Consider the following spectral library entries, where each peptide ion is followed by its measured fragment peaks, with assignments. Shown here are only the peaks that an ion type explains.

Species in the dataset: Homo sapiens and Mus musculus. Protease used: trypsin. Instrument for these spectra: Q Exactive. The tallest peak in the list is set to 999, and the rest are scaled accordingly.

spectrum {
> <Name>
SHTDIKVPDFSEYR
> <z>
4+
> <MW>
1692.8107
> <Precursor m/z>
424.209
M/Z | Int. | Annotation
--- | --- | ---
120.081 | 999 | imm. F
338.181 | 539 | y(2)
554.256 | 413 | b(5)
225.097 | 388 | b(2)
467.224 | 306 | y(3)
136.075 | 270 | imm. Y
213.086 | 269 | int PD
175.119 | 215 | y(1)
441.172 | 161 | b(4)
391.212 | 128 | b(7)²⁺
497.251 | 112 | b(9)²⁺
449.212 | 99 | y(3)-H2O
536.244 | 88 | b(5)-H2O
321.155 | 83 | y(2)-NH3
382.211 | 76 | b(7)-H2O²⁺
158.092 | 73 | y(1)-NH3
781.421 | 56 | b(7)
488.244 | 55 | b(9)-H2O²⁺
682.348 | 55 | b(6)
}
Confidence in the match: 0.99

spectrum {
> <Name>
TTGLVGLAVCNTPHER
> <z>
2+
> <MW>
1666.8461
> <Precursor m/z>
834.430
M/Z | Int. | Annotation
--- | --- | ---
1196.583 | 999 | y(11)
1026.475 | 588 | y(9)
856.370 | 398 | y(7)
955.436 | 387 | y(8)
1295.649 | 317 | y(12)
345.212 | 308 | a(4)
373.207 | 279 | b(4)
260.124 | 266 | b(3)
538.272 | 246 | y(4)
242.113 | 245 | b(3)-H2O
175.119 | 201 | y(1)
1139.560 | 180 | y(10)
1178.573 | 139 | y(11)-H2O
272.160 | 126 | int TGL
472.276 | 104 | b(5)
203.102 | 99 | b(2)
355.196 | 97 | b(4)-H2O
444.282 | 84 | a(5)
327.202 | 76 | int GLVG
}
Confidence in the match: 0.99

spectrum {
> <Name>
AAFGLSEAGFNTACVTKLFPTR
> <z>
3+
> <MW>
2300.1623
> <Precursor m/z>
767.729
M/Z | Int. | Annotation
--- | --- | ---
921.464 | 999 | y(17)²⁺
813.425 | 939 | y(15)²⁺
373.219 | 809 | y(3)
777.908 | 801 | y(14)²⁺
520.287 | 655 | y(4)
1135.628 | 628 | y(10)
1350.718 | 536 | y(12)
347.169 | 531 | b(4)
1064.594 | 525 | y(9)
862.517 | 509 | y(7)
878.443 | 459 | y(16)²⁺ M+1
1236.681 | 453 | y(11)
633.372 | 448 | y(5)
1006.517 | 380 | y(19)²⁺
205.097 | 358 | int FG
877.943 | 351 | y(16)²⁺
175.118 | 330 | y(1)
276.132 | 317 | int AFG
961.592 | 302 | y(8)
675.862 | 292 | y(12)²⁺
912.953 | 286 | y(17)-NH3²⁺
217.081 | 286 | int SE
761.470 | 285 | y(6)
749.400 | 285 | y(13)²⁺
869.441 | 267 | y(16)-NH3²⁺
}
Confidence in the match: 0.99

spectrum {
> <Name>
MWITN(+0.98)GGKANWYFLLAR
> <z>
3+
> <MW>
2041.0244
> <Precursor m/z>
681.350
M/Z | Int. | Annotation
--- | --- | ---
290.131 | 999 | a(2)
318.126 | 799 | b(2)
537.759 | 609 | b(10)²⁺
806.414 | 509 | y(14)²⁺
1074.513 | 460 | b(10)
1153.613 | 389 | y(9)
175.118 | 319 | y(1)
755.889 | 293 | y(13)²⁺
1082.576 | 290 | y(8)
782.457 | 240 | y(6)
698.381 | 228 | y(12)²⁺
968.532 | 222 | y(7)
159.091 | 218 | imm. W
619.396 | 216 | y(5)
862.961 | 175 | y(15)²⁺
186.123 | 162 | int GK
472.323 | 129 | y(4)
}
Confidence in the match: 0.99